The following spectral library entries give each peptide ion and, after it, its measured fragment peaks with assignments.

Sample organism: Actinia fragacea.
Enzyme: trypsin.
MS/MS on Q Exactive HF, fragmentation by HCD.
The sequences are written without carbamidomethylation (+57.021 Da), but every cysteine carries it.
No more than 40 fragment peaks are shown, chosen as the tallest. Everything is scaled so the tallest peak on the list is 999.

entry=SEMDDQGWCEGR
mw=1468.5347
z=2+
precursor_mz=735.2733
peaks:
{"mz": 101.072, "i": 92} <imm Q>,
{"mz": 102.055, "i": 144} <imm E>,
{"mz": 104.053, "i": 390} <imm M>,
{"mz": 126.055, "i": 112},
{"mz": 129.103, "i": 287},
{"mz": 133.043, "i": 97} <imm C(cam)>,
{"mz": 136.076, "i": 240},
{"mz": 147.113, "i": 158},
{"mz": 154.050, "i": 110},
{"mz": 171.077, "i": 195},
{"mz": 175.119, "i": 131} <y1>,
{"mz": 179.049, "i": 116},
{"mz": 189.087, "i": 584} <a2>,
{"mz": 199.072, "i": 113} <b2-18>,
{"mz": 217.082, "i": 999} <b2>,
{"mz": 228.135, "i": 160},
{"mz": 232.141, "i": 330} <y2>,
{"mz": 244.093, "i": 88} <DQ internal>,
{"mz": 247.075, "i": 147} <MD internal>,
{"mz": 270.109, "i": 97},
{"mz": 272.172, "i": 109},
{"mz": 361.182, "i": 166} <y3>,
{"mz": 362.100, "i": 157} <MDD internal>,
{"mz": 367.199, "i": 160},
{"mz": 472.254, "i": 112},
{"mz": 490.264, "i": 90},
{"mz": 521.214, "i": 587} <y4>,
{"mz": 624.298, "i": 109},
{"mz": 700.677, "i": 93},
{"mz": 707.293, "i": 312} <y5>,
{"mz": 717.365, "i": 152},
{"mz": 723.369, "i": 287},
{"mz": 764.314, "i": 931} <y6>,
{"mz": 836.448, "i": 133},
{"mz": 875.348, "i": 259} <y7-17>,
{"mz": 892.372, "i": 504} <y7>,
{"mz": 907.484, "i": 123},
{"mz": 1007.398, "i": 430} <y8>,
{"mz": 1122.424, "i": 668} <y9>,
{"mz": 1253.468, "i": 435} <y10>
//
Reliability: high, 99%

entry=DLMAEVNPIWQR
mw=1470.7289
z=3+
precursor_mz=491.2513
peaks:
{"mz": 102.056, "i": 83} <imm E>,
{"mz": 104.053, "i": 376} <imm M>,
{"mz": 120.081, "i": 501},
{"mz": 129.102, "i": 119},
{"mz": 136.062, "i": 62},
{"mz": 136.075, "i": 74},
{"mz": 159.092, "i": 85} <imm W>,
{"mz": 171.748, "i": 59},
{"mz": 175.091, "i": 96} <MA-28 internal>,
{"mz": 175.119, "i": 158} <y1>,
{"mz": 183.149, "i": 98} <PI-28 internal>,
{"mz": 201.070, "i": 78},
{"mz": 201.087, "i": 132} <AE internal>,
{"mz": 201.124, "i": 999} <a2>,
{"mz": 203.085, "i": 168} <MA internal>,
{"mz": 211.145, "i": 81} <PI internal>,
{"mz": 229.119, "i": 326} <b2>,
{"mz": 233.166, "i": 66},
{"mz": 246.182, "i": 77},
{"mz": 247.075, "i": 78},
{"mz": 303.177, "i": 71} <y2>,
{"mz": 303.786, "i": 112},
{"mz": 332.128, "i": 160} <MAE internal>,
{"mz": 350.200, "i": 87} <y5^2>,
{"mz": 360.159, "i": 68} <b3>,
{"mz": 417.155, "i": 275},
{"mz": 431.196, "i": 69} <b4>,
{"mz": 474.329, "i": 69},
{"mz": 489.257, "i": 731} <y3>,
{"mz": 560.235, "i": 88} <b5>,
{"mz": 564.386, "i": 59},
{"mz": 602.338, "i": 202} <y4>,
{"mz": 604.422, "i": 72},
{"mz": 682.374, "i": 58},
{"mz": 699.394, "i": 504} <y5>,
{"mz": 734.479, "i": 62},
{"mz": 813.432, "i": 196} <y6>,
{"mz": 849.504, "i": 147},
{"mz": 1060.943, "i": 68},
{"mz": 1262.966, "i": 65}
//
Reliability: high, 99%